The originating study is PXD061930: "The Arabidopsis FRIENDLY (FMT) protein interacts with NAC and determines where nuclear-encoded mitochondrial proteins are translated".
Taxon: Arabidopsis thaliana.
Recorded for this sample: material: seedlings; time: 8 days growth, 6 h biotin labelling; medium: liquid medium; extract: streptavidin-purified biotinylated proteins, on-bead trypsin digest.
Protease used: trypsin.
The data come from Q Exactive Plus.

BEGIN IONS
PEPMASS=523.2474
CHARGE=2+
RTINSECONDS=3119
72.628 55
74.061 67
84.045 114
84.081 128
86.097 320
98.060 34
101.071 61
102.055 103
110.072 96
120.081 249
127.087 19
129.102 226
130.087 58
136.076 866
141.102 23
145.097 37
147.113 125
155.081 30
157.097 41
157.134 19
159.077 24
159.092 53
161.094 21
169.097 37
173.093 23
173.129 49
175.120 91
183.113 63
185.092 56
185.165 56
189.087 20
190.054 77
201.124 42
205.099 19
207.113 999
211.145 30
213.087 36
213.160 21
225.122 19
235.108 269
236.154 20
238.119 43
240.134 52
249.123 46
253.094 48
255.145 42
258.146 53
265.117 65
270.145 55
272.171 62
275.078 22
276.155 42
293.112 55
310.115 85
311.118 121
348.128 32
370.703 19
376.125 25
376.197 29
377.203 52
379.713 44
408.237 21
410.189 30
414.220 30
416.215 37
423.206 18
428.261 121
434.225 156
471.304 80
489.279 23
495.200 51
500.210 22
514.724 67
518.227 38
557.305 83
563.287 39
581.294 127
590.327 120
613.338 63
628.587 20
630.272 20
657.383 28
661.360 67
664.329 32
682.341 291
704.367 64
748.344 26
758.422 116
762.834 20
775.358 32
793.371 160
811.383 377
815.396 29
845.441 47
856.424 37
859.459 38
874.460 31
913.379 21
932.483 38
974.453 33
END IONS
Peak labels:
  207.113 a2
  136.076 imm Y
  811.383 y7
  682.341 y6
  235.108 b2
  120.081 imm F
  129.102 y1-18
  793.371 y7-18
  434.225 y4
  84.081 imm K-17
  581.294 y5
  147.113 y1
  84.045 imm E-18
  102.055 imm E
  74.061 imm T
  265.117 YE-28 internal
  130.087 y1-17
  293.112 YE internal
  258.146 y2-18
  377.203 y3
  249.123 TF internal
  276.155 y2
  563.287 y5-18
  416.215 y4-18
  974.453 y8
  664.329 y6-18
  159.077 GT internal
  205.099 FG internal
Likeliest peptide: AYETFGTEK [firm, 99%]
Theoretical neutral mass: 1044.4764 Da | Share of listed intensity explained: 58% | Cleavages seen: 8 of 8 | Specificity: one end was not made by the enzyme